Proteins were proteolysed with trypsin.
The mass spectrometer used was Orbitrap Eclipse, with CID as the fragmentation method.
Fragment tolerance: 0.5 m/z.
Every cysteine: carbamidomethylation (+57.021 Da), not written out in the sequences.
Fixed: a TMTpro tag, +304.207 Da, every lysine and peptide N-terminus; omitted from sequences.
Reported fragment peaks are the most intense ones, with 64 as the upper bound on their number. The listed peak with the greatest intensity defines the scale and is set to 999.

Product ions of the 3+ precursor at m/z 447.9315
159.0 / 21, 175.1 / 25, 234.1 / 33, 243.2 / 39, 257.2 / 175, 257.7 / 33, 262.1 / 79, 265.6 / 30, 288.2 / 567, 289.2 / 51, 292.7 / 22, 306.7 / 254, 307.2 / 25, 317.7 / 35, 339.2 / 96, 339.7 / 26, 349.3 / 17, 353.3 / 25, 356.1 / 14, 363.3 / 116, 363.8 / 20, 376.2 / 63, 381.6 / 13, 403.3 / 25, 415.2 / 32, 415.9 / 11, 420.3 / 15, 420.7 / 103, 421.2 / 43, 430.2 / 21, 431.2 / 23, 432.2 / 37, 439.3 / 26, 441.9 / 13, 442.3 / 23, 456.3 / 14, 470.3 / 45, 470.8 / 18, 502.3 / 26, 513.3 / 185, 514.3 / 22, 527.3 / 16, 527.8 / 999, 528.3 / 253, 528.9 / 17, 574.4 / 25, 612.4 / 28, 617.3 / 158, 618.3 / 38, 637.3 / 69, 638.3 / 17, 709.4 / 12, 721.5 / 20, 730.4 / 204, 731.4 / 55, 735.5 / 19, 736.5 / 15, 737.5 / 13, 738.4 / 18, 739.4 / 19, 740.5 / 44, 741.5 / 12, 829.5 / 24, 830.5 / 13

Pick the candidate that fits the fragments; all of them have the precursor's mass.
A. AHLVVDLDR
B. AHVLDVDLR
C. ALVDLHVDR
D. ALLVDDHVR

The answer is B. The counts of b and y ions that match are 11 for A, 17 for B, 3 for C and 3 for D.

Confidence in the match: almost certain, 99%
Identified fragments:
| m/z | ion |
|---|---|
| 175.1 | y1 |
| 257.2 | b2++ |
| 288.2 | y2 |
| 306.7 | b3++ |
| 363.3 | b4++ |
| 376.2 | b1 |
| 403.3 | y3 |
| 415.2 | y7++ |
| 420.7 | b5++ |
| 470.3 | b6++ |
| 502.3 | y4 |
| 513.3 | b2 |
| 514.3 | b2 M+1 |
| 527.8 | b7++ |
| 612.4 | b3 |
| 617.3 | y5 |
| 618.3 | y5 M+1 |
| 730.4 | y6 |
| 731.4 | y6 M+1 |
| 829.5 | y7 |
| 830.5 | y7 M+1 |